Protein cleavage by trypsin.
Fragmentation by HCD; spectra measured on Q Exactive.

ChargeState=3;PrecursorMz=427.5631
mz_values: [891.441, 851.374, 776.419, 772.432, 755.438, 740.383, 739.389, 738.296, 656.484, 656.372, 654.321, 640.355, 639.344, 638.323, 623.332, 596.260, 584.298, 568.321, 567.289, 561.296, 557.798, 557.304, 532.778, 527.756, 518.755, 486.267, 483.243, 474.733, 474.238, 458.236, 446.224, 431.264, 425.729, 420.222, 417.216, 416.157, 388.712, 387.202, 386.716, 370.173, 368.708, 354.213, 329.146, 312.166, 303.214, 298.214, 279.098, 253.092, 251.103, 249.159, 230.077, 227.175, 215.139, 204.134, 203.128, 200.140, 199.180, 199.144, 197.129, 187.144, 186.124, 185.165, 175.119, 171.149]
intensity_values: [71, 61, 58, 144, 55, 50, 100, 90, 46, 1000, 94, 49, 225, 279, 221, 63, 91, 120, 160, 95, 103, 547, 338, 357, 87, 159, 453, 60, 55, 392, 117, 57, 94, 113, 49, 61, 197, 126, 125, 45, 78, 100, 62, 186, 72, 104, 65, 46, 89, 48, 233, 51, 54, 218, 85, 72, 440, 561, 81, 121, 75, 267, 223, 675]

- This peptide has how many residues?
  The peptide is 11 residues long.

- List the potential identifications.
  * LIYDHAHNIGK, 99%

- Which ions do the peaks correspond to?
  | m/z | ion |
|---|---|
| 186.124 | y2-H2O |
| 199.180 | a2 |
| 204.134 | y2 |
| 227.175 | b2 |
| 388.712 | y7²⁺ |
| 431.264 | y4 |
| 446.224 | y8²⁺ |
| 518.755 | y9-H2O²⁺ |
| 527.756 | y9²⁺ |
| 568.321 | y5 |
| 584.298 | y10²⁺ |
| 776.419 | y7 |
| 891.441 | y8 |

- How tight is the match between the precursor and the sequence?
  Expected m/z 427.5630; deviation +0.1 ppm.

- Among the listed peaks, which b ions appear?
  b2.

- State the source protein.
  tRNA-splicing ligase RtcB (rtcB, O66450), residues 324 to 334.

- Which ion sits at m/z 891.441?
  Identity of m/z 891.441: y8 - the last 8 residues (DHAHNIGK), charge 1+.